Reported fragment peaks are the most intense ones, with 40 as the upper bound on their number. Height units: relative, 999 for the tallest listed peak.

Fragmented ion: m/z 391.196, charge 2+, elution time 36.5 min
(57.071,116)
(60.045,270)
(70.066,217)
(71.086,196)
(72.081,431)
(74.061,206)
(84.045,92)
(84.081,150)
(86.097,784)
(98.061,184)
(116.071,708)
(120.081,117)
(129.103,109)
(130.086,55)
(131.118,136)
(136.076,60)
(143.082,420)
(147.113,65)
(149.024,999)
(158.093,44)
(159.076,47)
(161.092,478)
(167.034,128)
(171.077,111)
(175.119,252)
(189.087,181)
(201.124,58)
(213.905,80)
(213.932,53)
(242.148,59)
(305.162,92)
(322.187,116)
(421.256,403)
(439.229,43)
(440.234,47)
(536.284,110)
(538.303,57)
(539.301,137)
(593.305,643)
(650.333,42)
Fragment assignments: y1 +R at 175.12; y2 +F at 322.19; y3 +V at 421.26; y4 +D at 536.28; y5 +G at 593.31; b2 +ST at 189.09; y1-NH3 at 158.09; y2-NH3 at 305.16; b2-H2O at 171.08; a1 at 60.05; a2 at 161.09; V immonium at 72.08; T immonium at 74.06; F immonium at 120.08
Call: STGDVFR
ID confidence: high
Molecular formula: C33H52N10O12
Calculated mass: 780.3766 Da
Bond coverage: 5 of 6
Observed mass: 780.377 Da
Cleavage: one end was not made by the enzyme

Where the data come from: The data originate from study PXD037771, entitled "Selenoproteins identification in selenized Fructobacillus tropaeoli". Source species: Fructobacillus tropaeoli. Recorded for this sample: strain: CRL 2034; material: cell-free extract; medium: MRSf; time: 24 h growth; extract: size-exclusion chromatography selenium peak fraction, trypsin digest. The protease used was trypsin. MS2 spectra: HCD, acquired on Q Exactive HF.